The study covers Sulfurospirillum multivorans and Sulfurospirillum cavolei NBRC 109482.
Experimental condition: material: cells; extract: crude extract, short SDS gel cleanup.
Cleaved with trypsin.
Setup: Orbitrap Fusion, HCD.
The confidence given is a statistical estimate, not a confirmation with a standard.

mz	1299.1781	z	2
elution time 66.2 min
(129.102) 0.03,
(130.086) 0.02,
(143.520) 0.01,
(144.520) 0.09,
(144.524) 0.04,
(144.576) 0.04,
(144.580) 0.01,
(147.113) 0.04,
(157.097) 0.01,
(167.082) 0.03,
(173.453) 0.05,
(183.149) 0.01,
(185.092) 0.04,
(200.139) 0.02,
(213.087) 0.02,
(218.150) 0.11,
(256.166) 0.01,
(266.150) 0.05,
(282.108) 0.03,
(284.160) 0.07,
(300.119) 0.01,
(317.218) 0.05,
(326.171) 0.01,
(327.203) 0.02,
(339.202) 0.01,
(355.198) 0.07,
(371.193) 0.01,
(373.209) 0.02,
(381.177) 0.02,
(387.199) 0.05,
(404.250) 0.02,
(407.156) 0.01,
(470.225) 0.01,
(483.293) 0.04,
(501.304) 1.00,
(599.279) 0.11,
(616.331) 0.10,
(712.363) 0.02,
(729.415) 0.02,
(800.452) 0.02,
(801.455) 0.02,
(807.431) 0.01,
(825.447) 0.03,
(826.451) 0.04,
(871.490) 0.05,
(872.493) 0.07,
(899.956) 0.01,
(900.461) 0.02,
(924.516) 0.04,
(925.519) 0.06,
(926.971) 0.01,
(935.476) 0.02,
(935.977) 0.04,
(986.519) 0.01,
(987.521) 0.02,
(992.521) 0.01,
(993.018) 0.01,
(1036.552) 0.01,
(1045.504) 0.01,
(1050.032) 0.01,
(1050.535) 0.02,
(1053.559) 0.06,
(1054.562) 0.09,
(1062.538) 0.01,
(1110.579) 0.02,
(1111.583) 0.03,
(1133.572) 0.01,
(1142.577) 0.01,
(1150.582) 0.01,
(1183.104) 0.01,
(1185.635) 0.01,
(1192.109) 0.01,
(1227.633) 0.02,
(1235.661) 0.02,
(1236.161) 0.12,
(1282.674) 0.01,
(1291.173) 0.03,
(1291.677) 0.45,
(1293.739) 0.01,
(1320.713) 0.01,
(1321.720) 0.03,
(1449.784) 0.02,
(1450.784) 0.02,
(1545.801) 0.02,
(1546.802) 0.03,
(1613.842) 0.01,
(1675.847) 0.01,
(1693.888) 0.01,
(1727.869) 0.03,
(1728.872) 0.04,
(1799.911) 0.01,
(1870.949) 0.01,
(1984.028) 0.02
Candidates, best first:
1. ETRPDLLVEGPIQYDAAIDPSVAK, probability 99%
Modifications: none; Theoretical neutral mass: 2596.3384 Da; Bonds covered: 18 of 23; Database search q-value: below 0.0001; From protein: Phosphate acetyltransferase (pta, A0AA86DY27)
Marked peaks: 129.10: y1-H2O, 130.09: y1-NH3, 147.11: y1, 157.10: internal PS-CO, 167.08: internal PS-H2O, 185.09: internal PS, 200.14: y2-H2O, 213.09: b2-H2O, 218.15: y2, 256.17: internal AAI, 266.15: internal PSV-H2O, 282.11: internal DPS-H2O, 284.16: internal PSV, 300.12: internal DPS, 317.22: y3, 326.17: internal PDL, 339.20: internal PIQ, 355.20: internal PSVA, 371.19: internal DAAI, 387.20: b3, 404.25: y4, 407.16: internal QYD, 483.29: y5-H2O, 501.30: y5, 599.28: b5, 616.33: y6, 712.36: b6, 729.42: y7, 800.45: y8, 807.43: b7-H2O, 825.45: b7, 871.49: y9, 924.52: b8, 986.52: y10, 1053.56: b9, 1110.58: b10, 1320.71: b12